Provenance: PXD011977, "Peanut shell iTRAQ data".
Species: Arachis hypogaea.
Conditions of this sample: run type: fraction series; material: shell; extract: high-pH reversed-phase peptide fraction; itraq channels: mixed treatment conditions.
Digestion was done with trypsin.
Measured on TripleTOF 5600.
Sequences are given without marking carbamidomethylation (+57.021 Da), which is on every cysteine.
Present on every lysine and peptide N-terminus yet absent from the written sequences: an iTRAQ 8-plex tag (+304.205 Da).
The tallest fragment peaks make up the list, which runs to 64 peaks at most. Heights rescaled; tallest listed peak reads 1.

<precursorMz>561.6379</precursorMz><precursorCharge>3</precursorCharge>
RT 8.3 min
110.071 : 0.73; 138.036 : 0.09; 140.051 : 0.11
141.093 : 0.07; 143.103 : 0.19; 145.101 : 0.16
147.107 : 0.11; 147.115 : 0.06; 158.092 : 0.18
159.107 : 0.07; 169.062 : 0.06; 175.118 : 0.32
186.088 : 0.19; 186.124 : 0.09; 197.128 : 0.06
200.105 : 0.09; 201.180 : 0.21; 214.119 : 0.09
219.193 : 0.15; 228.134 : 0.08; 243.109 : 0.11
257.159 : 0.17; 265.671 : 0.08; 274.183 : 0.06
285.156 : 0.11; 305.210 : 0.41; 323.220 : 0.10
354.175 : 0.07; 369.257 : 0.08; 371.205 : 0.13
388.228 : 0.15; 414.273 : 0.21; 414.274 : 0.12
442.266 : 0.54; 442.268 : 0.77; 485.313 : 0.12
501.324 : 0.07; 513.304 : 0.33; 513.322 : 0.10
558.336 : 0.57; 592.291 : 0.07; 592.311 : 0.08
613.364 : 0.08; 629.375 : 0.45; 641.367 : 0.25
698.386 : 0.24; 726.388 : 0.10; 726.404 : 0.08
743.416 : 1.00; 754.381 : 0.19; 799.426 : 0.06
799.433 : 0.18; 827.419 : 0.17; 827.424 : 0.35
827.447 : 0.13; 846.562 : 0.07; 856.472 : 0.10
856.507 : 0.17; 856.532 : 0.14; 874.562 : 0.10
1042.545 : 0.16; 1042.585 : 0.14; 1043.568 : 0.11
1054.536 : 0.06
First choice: HAQGEINAGINVR, probability 99%
Mods: only the fixed ones
Precursor mass error: -14.7 ppm
Bond coverage: 12 of 12
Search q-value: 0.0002
Measured neutral mass: 1681.892 Da
Order not shown by the fragments: none
Peak annotations: 743.416 is y7+ | 442.268 is b1+ | 110.071 is H immonium | 558.336 is y5+ | 629.375 is y6+ | 305.210 is cleaved tag | 827.424 is b5+ | 513.304 is b2+ | 175.118 is y1+ | 641.367 is b3+ | 698.386 is b4+ | 186.088 is internal-QG | 799.433 is a5+ | 158.092 is y1-NH3+ | 856.507 is y8+ | 257.159 is b2++ | 1042.545 is y10+ | 388.228 is y3+ | 371.205 is y3-NH3+ | 414.274 is a1+ | 485.313 is a2+ | 243.109 is internal-NAG | 285.156 is internal-GIN | 726.388 is y7-NH3+ | 200.105 is internal-AQ | 214.119 is internal-NV | 186.124 is internal-NV-CO | 613.364 is a3+ | 228.134 is internal-IN | 501.324 is y4+ | 274.183 is y2+ | 1054.536 is b7+